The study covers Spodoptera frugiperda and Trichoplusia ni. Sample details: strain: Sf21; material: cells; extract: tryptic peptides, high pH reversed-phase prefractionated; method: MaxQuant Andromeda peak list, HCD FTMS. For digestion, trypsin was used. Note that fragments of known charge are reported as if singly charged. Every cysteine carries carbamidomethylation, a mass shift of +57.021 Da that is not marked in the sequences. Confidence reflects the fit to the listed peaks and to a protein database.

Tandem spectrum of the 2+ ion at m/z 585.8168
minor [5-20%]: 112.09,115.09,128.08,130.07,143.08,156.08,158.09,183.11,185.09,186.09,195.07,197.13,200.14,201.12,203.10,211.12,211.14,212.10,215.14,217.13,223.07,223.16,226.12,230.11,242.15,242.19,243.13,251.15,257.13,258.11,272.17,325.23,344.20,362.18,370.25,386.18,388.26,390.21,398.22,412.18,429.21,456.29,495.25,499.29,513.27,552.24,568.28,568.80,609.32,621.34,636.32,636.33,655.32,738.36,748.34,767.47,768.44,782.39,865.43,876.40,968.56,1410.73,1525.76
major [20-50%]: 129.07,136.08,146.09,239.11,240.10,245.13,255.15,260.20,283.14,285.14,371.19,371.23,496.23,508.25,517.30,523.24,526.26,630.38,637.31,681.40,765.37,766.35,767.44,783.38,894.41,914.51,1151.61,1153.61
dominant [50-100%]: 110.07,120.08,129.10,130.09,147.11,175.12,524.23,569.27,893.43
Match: QQFHLEQLK (almost certain, 99%)
PTMs: none
Chemical formula: C53H83N15O15
Mass error: -0.2 ppm
Matched intensity: 56%
Bonds covered: 7 of 8
Measured neutral mass: 1169.619 Da
Order not shown by the fragments: none
Ions assigned: y1 = 147.11, y2 = 260.20, y3 = 388.26, y4 = 517.30, y5 = 630.38, y6 = 767.44, y7 = 914.51, b2 = 257.13, b6 = 783.38, y1-H2O = 129.10, y1-NH3 = 130.09, y2-H2O = 242.19, y3-H2O = 370.25, y3-NH3 = 371.23, y4-H2O = 499.29, y8-NH3(2+) = 513.27, b2-H2O = 239.11, b2-NH3 = 240.10, b3-H2O = 386.18, b4-H2O = 523.24, b4-NH3 = 524.23, b5-H2O = 636.33, b5-NH3 = 637.31, b6-H2O = 765.37, b6-NH3 = 766.35, b7-H2O = 893.43, b7-NH3 = 894.41, internal-LE-CO = 215.14, internal-HL-CO = 223.16, internal-EQ-CO = 230.11, internal-QL = 242.15, internal-LE = 243.13, internal-HL = 251.15, internal-EQ = 258.11, internal-FH = 285.14, internal-LEQ = 371.19, internal-FHL = 398.22, internal-HLEQ = 508.25, Imm-H = 110.07, Imm-F = 120.08